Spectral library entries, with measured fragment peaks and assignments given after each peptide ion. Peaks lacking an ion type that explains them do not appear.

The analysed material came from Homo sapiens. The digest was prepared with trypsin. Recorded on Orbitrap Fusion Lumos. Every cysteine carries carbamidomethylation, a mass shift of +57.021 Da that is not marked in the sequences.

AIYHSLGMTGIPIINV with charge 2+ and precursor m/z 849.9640
157.133;6 = a2,
183.149;61 = int. IP-CO,
185.128;7 = b2,
211.143;71 = int. IP,
215.102;20 = y2-NH3,
228.134;27 = int. IN,
232.129;26 = y2,
324.228;25 = int. IPI,
345.212;24 = y3,
438.269;16 = int. PIIN,
485.253;14 = b4,
554.269;7 = b5-H2O,
555.350;43 = y5,
572.282;10 = b5,
667.359;17 = b6-H2O,
685.367;7 = b6,
742.394;20 = b7,
873.423;22 = b8,
1013.492;29 = b10-H2O,
1031.497;66 = b10,
1116.592;29 = a11,
1144.581;100 = b11,
1354.723;13 = b13
Assignment confidence: 99%

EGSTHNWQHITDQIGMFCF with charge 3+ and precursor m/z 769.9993
166.086;25 = y1,
215.138;15 = int. IT,
308.105;44 = y2-H2O,
326.117;91 = y2,
345.143;9 = int. TDQ,
473.186;17 = y3,
637.284;11 = b11-H2O²⁺,
694.801;23 = b12-H2O²⁺,
703.806;41 = b12²⁺,
758.832;25 = b13-H2O²⁺,
767.837;76 = b13²⁺,
824.383;12 = b14²⁺,
843.880;20 = b15-H2O²⁺,
844.382;24 = b15-NH3²⁺,
852.890;100 = b15²⁺,
918.416;30 = b16²⁺,
940.387;17 = b8,
1077.449;13 = b9
Assignment confidence: 99%